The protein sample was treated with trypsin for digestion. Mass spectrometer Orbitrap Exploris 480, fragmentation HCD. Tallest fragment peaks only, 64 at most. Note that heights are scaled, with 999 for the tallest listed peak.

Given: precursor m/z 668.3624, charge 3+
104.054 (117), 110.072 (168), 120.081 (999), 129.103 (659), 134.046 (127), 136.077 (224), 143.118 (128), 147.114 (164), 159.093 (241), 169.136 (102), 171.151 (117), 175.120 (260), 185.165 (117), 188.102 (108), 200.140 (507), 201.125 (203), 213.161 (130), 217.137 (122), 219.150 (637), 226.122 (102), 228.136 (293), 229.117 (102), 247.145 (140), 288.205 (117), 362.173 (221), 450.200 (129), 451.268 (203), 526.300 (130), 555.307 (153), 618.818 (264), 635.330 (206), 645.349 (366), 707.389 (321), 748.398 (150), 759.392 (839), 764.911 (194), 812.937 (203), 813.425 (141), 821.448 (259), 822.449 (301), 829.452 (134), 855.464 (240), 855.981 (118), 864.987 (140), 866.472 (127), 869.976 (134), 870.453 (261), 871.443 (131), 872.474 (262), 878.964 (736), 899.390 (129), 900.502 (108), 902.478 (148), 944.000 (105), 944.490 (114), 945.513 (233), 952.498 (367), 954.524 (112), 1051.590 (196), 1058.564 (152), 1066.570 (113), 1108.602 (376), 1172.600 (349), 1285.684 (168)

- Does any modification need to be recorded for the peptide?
  No.

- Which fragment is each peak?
  175.120 y1, 288.205 y2, 451.268 y3, 645.349 y5, 759.392 y6, 872.474 y7, 1058.564 y8, 1172.600 y9, 1285.684 y10, 707.389 y11(2+), 764.911 y12(2+), 821.448 y13(2+), 878.964 y14(2+), 952.498 y15(2+), 635.330 y15(3+), 247.145 b2, 362.173 b3, 945.513 b8, 812.937 y13-NH3(2+), 870.453 y14-NH3(2+), 219.150 a2, 200.140 internal LN-CO, 228.136 internal LN, 110.072 imm H, 120.081 imm F, 136.077 imm Y, 159.093 imm W

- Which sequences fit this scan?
  VFDLDKLNWLNGHYIR 90%